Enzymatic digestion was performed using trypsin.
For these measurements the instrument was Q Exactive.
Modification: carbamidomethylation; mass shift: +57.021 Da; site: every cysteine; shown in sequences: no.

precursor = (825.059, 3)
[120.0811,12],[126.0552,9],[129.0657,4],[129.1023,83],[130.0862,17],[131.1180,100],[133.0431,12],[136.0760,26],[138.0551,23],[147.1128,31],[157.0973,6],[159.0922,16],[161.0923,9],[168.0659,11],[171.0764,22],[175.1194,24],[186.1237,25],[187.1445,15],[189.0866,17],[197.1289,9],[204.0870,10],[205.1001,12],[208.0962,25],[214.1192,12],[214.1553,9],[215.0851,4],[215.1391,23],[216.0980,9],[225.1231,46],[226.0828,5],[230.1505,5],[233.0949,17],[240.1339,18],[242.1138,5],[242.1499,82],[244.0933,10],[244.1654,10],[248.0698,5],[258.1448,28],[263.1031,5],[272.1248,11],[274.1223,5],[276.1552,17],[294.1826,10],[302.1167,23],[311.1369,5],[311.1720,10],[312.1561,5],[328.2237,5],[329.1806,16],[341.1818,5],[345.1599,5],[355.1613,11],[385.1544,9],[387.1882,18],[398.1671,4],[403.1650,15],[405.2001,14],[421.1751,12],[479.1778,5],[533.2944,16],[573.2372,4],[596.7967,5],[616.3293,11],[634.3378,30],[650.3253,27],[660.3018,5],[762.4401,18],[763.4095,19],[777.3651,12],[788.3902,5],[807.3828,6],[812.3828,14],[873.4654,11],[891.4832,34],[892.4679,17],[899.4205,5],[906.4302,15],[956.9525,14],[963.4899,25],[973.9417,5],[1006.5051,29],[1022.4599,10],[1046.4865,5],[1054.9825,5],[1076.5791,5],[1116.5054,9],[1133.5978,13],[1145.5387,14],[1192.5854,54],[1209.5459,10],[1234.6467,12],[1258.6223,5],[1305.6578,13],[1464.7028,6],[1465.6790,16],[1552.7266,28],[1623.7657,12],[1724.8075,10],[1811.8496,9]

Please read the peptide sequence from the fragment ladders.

The precursor at m/z 825.059 with charge 3+ has a neutral mass of 2472.155 Da.

y series | from C-terminus | start H2O + H+ (19.018):
y1 147.1128: +128.0950 = K
y2 276.1552: +129.0424 = E
y3 405.2001: +129.0449 = E
y4 533.2944: +128.0943 = K
y5 634.3378: +101.0434 = T
y6 762.4401: +128.1023 = K
y7 891.4832: +129.0431 = E
y8 1006.5051: +115.0219 = D
y9 1192.5854: +186.0803 = W
y10 1305.6578: +113.0724 = L/I
y11 1465.6790: +160.0212 = C(+57.02)
y12 1552.7266: +87.0476 = S
y13 1623.7657: +71.0391 = A
y14 1724.8075: +101.0418 = T
y15 1811.8496: +87.0421 = S
Delta (MH+ - last y): 661.31 = an open gap

b series, N-terminal end first, starting from the mass of a proton (1.007):
b2 242.1499: +241.1426 = a gap that fits L/I + Q (order open)
b3 329.1806: +87.0307 = S

The complement of y 1811.8496 lies 333.14 from b 329.1806: a gap that fits F + W (order open)

From these steps alone: {241.1426}S{333.14}STASCLWDEKTKEEK. L stands for leucine or isoleucine, which have the same mass.

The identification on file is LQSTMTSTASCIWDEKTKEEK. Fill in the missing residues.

The gap of 241.1426 is LQ, calculated 241.143.
The gap of 333.14 is TMT, calculated 333.136.
Calculated mass 2472.151 Da; observed 2472.155 Da.

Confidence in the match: 99%
Interpreted peaks: y1-H2O+ 129.10 | b2+ 242.15 | y9+ 1192.59 | b2-NH3+ 225.12 | y7+ 891.48 | y1+ 147.11 | y5+ 634.34 | y8+ 1006.51 | y2-H2O+ 258.14 | y12+ 1552.73 | ST-H2O internal 171.08 | y6+ 762.44 | y3-H2O+ 387.19 | y2+ 276.16 | y1-NH3+ 130.09 | ST internal 189.09 | TM internal 233.09 | y4+ 533.29 | b3+ 329.18 | imm W 159.09 | y11+ 1465.68 | y15++ 906.43 | y16++ 956.95 | y3+ 405.20 | y13++ 812.38 | y10+ 1305.66 | y13+ 1623.77 | STMT internal 421.18 | imm C(cam) 133.04 | TM-CO internal 205.10 | y5-H2O+ 616.33 | y7-H2O+ 873.47 | y17++ 1022.46 | b3-H2O+ 311.17 | y14+ 1724.81 | QS internal 216.10 | y19++ 1116.51 | y15+ 1811.85 | ST-CO internal 161.09 | a2+ 214.16 | SC internal 248.07 | y9++ 596.80 | CI internal 274.12 | b3-NH3+ 312.16 | KT internal 230.15 | TM-H2O internal 215.09